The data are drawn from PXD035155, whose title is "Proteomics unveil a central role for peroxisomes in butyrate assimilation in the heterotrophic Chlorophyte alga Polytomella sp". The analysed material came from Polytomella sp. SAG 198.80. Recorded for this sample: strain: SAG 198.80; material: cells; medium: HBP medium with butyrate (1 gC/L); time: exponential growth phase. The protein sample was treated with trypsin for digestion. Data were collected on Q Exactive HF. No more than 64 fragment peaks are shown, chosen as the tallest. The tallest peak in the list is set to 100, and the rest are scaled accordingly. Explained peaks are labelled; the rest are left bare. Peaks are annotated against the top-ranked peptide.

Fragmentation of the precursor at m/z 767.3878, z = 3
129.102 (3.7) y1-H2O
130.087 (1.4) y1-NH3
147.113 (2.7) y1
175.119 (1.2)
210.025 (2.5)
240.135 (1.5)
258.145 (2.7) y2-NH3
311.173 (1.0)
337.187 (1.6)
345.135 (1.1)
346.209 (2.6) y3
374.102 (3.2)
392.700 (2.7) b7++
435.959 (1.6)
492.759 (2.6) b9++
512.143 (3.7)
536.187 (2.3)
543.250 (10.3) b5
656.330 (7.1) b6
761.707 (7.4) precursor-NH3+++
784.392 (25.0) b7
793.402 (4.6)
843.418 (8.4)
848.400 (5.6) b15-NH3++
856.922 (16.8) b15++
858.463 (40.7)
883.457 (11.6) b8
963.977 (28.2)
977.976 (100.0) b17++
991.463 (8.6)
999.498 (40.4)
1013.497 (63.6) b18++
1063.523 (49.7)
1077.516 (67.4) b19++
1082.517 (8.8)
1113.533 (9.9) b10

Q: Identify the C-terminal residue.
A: Lysine (K)

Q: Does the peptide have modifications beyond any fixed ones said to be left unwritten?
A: Negative.

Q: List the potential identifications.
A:
* AAREDLQVTEGEQRELEAQK (prob. 99%)

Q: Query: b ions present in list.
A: b5, b6, b7, b8, b9, b10, b15, b17, b18 and b19.

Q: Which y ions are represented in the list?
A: y1 and y3.